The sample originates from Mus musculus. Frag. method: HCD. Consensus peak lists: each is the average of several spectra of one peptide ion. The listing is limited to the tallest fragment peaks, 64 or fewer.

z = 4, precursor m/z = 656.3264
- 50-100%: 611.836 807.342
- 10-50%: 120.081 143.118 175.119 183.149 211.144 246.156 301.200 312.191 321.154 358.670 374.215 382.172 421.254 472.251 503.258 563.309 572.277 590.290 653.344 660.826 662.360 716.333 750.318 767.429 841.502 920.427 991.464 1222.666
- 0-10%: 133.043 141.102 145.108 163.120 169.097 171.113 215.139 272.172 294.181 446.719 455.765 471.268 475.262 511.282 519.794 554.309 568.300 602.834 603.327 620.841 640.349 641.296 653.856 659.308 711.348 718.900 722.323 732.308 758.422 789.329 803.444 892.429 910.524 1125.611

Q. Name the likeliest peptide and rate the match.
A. [iTRAQ4plex]-TQESC[Carbamidomethyl]GIAPLTPSQS[Phospho]PK[iTRAQ4plex]PEAR
Posterior probability: 0.99

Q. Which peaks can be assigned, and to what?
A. b6 = 807.342; y10-H3PO4++ = 611.836; internal PL-CO = 183.149; b1 = 246.156; y6 = 841.502; internal PL = 211.144; y11-H3PO4++ = 662.360; y4 = 472.251; b3 = 503.258; y6++ = 421.254; y13-H3PO4++ = 767.429; b7 = 920.427; internal PLT = 312.191; y10-H3PO4 = 1222.666; b4 = 590.290; b5 = 750.318; y10++ = 660.826; b4-H2O = 572.277; b2 = 374.215; b8 = 991.464; y1 = 175.119; internal GI-CO = 143.118; y9-H3PO4++ = 563.309; a7 = 892.429; b5-H2O = 732.308; internal AP = 169.097; internal LT = 215.139; cleaved tag = 145.108; y7-H3PO4++ = 455.765; b6-H2O = 789.329; internal AP-CO = 141.102; y7-H3PO4 = 910.524; internal GI = 171.113; internal PLT-H2O = 294.181; y12-H3PO4++ = 718.900; y9-H3PO4 = 1125.611; y8-H3PO4++ = 519.794; a3 = 475.262; a5 = 722.323; Imm-C(cam) = 133.043; y11++ = 711.348

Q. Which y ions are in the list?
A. y1, y4, y6, y10 and y11.

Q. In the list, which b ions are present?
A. b1, b2, b3, b4, b5, b6, b7 and b8.